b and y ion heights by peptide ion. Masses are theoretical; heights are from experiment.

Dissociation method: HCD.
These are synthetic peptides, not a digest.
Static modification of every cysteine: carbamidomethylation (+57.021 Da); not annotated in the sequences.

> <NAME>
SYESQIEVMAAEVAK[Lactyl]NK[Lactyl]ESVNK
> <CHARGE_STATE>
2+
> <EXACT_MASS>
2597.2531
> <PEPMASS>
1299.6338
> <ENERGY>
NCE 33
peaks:
147.11,340 (y1)
251.10,352 (b2)
261.16,561 (y2)
380.15,560 (b3)
447.26,515 (y4)
467.18,354 (b4)
576.30,310 (y5)
708.32,557 (b6)
776.41,811 (y6)
890.46,753 (y7)
1090.57,470 (y8)
1161.61,748 (y9)
1260.68,321 (y10)
1389.72,353 (y11)
1460.76,999 (y12)
1531.80,855 (y13)
1662.84,635 (y14)
1890.95,463 (y16)
$$$$

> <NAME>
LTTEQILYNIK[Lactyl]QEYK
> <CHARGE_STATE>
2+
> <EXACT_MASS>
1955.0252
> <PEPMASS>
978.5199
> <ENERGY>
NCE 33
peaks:
147.11,502 (y1)
215.14,303 (b2)
310.18,234 (y2)
439.22,155 (y3)
567.28,384 (y4)
573.29,169 (b5)
686.37,217 (b6)
767.39,603 (y5)
880.48,229 (y6)
994.52,638 (y7)
1157.58,959 (y8)
1270.67,999 (y9)
1383.75,307 (y10)
1511.81,191 (y11)
$$$$

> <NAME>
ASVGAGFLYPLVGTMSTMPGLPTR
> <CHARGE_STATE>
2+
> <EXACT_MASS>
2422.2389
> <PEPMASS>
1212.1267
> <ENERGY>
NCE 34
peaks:
175.12,119 (y1)
258.14,37 (b3)
315.17,49 (b4)
373.22,147 (y3)
443.22,37 (b6)
590.29,38 (b7)
640.38,318 (y6)
771.42,62 (y7)
959.50,86 (y9)
1090.54,65 (y10)
1248.61,422 (y12)
1347.68,74 (y13)
1557.81,999 (y15)
1720.88,209 (y16)
1833.96,65 (y17)
$$$$

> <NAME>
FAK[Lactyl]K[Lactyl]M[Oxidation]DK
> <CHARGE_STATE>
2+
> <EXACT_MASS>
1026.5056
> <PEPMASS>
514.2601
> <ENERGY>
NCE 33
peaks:
147.11,279 (y1)
219.11,307 (b2)
262.14,144 (y2)
405.21,304 (y5^2)
409.18,311 (y3)
419.23,275 (b3)
440.73,256 (y6^2)
609.29,678 (y4)
809.41,999 (y5)
880.44,811 (y6)
$$$$

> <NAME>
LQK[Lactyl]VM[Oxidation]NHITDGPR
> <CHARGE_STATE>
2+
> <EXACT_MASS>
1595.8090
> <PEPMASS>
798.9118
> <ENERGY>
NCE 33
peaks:
175.12,100 (y1)
242.15,190 (b2)
272.17,32 (y2)
329.19,999 (y3)
398.21,23 (y7^2)
442.27,420 (b3)
444.22,54 (y4)
528.75,22 (y9^2)
541.33,48 (b4)
545.27,163 (y5)
578.28,62 (y10^2)
658.35,133 (y6)
678.34,144 (y11^2)
795.41,178 (y7)
909.45,160 (y8)
939.47,34 (b7)
1056.49,149 (y9)
1155.56,138 (y10)
1268.63,72 (b10)
1355.67,129 (y11)
$$$$